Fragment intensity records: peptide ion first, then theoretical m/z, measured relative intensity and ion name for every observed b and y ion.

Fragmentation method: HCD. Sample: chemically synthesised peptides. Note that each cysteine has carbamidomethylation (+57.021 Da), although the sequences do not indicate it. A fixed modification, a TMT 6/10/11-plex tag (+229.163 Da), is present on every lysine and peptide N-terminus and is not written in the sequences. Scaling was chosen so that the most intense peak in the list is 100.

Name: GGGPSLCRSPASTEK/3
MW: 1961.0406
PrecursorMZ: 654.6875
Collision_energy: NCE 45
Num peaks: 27
287.192 22 b1
344.213 20 b2
376.276 61 y1
401.235 62 b3
431.248 2 y6(2+)
498.287 5 b4
505.318 26 y2
507.771 15 b8(2+)
551.287 5 b9(2+)
552.814 3 y8(2+)
585.319 100 b5
599.814 1 b10(2+)
606.366 21 y3
678.848 2 b12(2+)
689.372 3 y10(2+)
693.398 36 y4
698.403 51 b6
729.372 3 b13(2+)
764.435 22 y5
781.414 4 y12(2+)
793.893 4 b14(2+)
838.435 2 y14(2+)
858.434 21 b7
861.488 37 y6
948.520 17 y7
1014.535 3 b8
1104.621 2 y8

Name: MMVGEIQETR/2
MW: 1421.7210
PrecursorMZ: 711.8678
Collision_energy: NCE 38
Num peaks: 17
175.119 75 y1
276.167 96 y2
361.211 73 b1
405.209 8 y3
492.251 62 b2
533.268 12 y4
591.320 33 b3
646.352 37 y5
648.341 25 b4
775.394 4 y6
777.384 100 b5
832.416 31 y7
890.468 25 b6
931.484 27 y8
1018.526 15 b7
1062.525 27 y9
1147.569 8 b8

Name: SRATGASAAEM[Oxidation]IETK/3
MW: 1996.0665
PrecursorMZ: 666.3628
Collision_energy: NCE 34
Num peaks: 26
237.155 1 b2(2+)
323.198 2 b4(2+)
360.229 2 y4(2+)
376.276 32 y1
387.227 3 b6(2+)
430.743 7 b7(2+)
433.746 6 y5(2+)
466.262 25 b8(2+)
477.323 62 y2
498.268 1 y6(2+)
501.780 38 b9(2+)
566.301 100 b10(2+)
606.366 89 y3
639.819 87 b11(2+)
696.361 21 b12(2+)
719.450 37 y4
760.882 16 b13(2+)
773.447 1 b6
811.406 3 b14(2+)
860.479 2 b7
866.485 6 y5
931.516 11 b8
995.528 3 y6
1002.553 10 b9
1131.596 9 b10
1278.631 2 b11

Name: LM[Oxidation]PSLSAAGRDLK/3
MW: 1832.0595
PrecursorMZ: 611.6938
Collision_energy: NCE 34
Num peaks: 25
343.254 80 b1
376.276 73 y1
380.748 3 y4(2+)
409.258 4 y5(2+)
444.777 6 y6(2+)
480.295 11 y7(2+)
489.360 64 y2
490.290 21 b2
523.811 11 y8(2+)
580.353 29 y9(2+)
587.342 4 b3
604.387 38 y3
623.869 11 y10(2+)
672.396 100 y11(2+)
674.374 11 b4
745.914 7 y12(2+)
787.459 7 b5
817.509 5 y5
874.491 5 b6
888.546 8 y6
945.528 7 b7
959.584 5 y7
1046.616 13 y8
1246.732 6 y10
1343.784 13 y11